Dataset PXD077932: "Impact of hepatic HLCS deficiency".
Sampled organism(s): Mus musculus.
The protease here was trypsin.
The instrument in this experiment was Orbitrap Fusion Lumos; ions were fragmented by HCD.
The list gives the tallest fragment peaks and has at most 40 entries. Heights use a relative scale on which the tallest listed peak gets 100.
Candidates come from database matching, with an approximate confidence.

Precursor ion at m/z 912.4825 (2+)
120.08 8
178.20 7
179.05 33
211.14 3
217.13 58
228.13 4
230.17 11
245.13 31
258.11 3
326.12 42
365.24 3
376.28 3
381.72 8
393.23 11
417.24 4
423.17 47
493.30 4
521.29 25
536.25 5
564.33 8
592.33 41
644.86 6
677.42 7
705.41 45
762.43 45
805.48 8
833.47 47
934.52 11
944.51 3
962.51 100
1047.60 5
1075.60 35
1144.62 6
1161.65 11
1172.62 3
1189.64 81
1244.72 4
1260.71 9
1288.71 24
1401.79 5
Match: (tmt)-YQALGAELNVLPFC(cam)
Est. probability: 0.99
Modifications: a TMT 6/10/11-plex tag on the N-terminus and carbamidomethylation on C14
Molecular formula: C81[13C]4H131N18[15N]O23S
Theoretical neutral mass: 1822.9490 Da
Error: +0.8 ppm
Intensity explained: 95%
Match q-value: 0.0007
Protein: Cytosolic 10-formyltetrahydrofolate dehydrogenase (Aldh1l1, Q8R0Y6)
Position in protein: 73-86
Species: Mus musculus
Termini: one end was not made by the enzyme
Order taken from the database: none
Fragment ions: immonium F (120.08) | y(1) (179.05) | LP internal (211.14) | PF-CO internal (217.13) | LN internal (228.13) | intact tag (230.17) | PF internal (245.13) | GAE internal (258.11) | y(2) (326.12) | a(1) (365.24) | b(1) (393.23) | y(3) (423.17) | a(2) (493.30) | b(2) (521.29) | y(4) (536.25) | a(3) (564.33) | b(3) (592.33) | a(4) (677.42) | b(4) (705.41) | b(5) (762.43) | a(6) (805.48) | b(6) (833.47) | a(7) (934.52) | b(7)-H2O (944.51) | b(7) (962.51) | a(8) (1047.60) | b(8) (1075.60) | a(9) (1161.65) | b(9)-NH3 (1172.62) | b(9) (1189.64) | a(10) (1260.71) | b(10) (1288.71) | b(11) (1401.79)